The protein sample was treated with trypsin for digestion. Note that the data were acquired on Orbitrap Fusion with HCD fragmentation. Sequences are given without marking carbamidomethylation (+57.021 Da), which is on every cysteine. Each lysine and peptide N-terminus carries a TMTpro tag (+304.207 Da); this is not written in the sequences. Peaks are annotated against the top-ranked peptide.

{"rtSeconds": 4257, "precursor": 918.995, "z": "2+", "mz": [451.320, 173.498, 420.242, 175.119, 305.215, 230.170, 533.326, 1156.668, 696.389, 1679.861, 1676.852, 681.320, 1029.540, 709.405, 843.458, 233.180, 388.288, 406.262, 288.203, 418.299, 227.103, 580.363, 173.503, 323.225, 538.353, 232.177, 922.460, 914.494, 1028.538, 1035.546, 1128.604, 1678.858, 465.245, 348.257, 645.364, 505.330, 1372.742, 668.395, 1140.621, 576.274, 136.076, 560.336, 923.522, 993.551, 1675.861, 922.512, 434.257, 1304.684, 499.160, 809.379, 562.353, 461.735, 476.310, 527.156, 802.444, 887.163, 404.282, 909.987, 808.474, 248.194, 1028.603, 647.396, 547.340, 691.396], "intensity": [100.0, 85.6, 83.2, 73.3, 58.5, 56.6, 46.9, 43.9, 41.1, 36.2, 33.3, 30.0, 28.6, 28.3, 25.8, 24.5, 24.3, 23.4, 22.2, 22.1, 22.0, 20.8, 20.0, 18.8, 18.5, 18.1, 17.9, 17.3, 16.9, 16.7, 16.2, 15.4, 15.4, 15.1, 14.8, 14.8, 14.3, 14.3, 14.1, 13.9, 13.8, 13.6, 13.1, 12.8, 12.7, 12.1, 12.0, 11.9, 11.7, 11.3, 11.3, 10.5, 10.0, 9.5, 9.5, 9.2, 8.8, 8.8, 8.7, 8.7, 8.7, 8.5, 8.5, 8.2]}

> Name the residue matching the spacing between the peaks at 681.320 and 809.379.
The gap comes to 128.059. The residue that fits is glutamine (Q), residue mass 128.059.

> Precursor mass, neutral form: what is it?
In daltons, 1835.975, from (m/z − 1.00728) × 2.

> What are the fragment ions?
175.119 is y1 +R, 576.274 is y5, 802.444 is y7 +LL, 1028.603 is y9 +LL, 1156.668 is y10 +Q, 1372.742 is y12 +TD, 465.245 is b1 +C, 681.320 is b3 +TD, 809.379 is b4 +Q, 922.460 is b5 +L, 1035.546 is b6 +L, 909.987 is parent-H2O++, 305.215 is intact tag

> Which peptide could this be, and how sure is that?
CTDQLLLLGQTDR, probability 99%

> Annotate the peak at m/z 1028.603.
The ion y9 accounts for m/z 1028.603: the last 9 residues (LLLLGQTDR), charge 1+.